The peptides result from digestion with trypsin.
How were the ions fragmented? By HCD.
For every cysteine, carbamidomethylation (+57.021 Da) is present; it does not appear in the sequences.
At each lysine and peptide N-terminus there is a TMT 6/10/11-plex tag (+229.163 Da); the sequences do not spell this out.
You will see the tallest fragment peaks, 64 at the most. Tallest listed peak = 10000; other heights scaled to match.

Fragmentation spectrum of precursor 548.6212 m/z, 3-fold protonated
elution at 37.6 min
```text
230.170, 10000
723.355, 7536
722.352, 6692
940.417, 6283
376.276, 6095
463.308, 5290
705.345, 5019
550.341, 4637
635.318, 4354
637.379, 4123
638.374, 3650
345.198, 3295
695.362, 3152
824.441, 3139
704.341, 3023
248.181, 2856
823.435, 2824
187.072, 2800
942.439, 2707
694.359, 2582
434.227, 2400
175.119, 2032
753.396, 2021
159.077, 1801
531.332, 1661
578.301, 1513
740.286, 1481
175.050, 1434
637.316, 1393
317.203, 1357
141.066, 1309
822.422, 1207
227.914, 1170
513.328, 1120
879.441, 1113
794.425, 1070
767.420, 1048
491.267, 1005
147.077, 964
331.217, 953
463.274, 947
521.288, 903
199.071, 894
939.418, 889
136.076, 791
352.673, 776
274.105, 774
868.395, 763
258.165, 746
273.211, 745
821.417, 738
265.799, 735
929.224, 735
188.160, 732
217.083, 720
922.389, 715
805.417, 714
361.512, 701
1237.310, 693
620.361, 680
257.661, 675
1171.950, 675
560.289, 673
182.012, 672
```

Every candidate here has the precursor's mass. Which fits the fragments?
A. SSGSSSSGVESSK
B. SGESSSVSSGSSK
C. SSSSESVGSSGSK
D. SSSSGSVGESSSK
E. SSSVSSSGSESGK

(D)

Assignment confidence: 99%
Fragment assignments: [(230.170, "cleaved tag"), (722.352, "b6"), (376.276, "y1"), (463.308, "y2"), (550.341, "y3"), (635.318, "b5"), (637.379, "y4"), (704.341, "b6-H2O"), (823.435, "y6"), (694.359, "a6"), (578.301, "b4"), (317.203, "b1"), (491.267, "b3"), (463.274, "a3"), (274.105, "int(GES)"), (821.417, "b7"), (805.417, "y6-H2O"), (560.289, "b4-H2O")]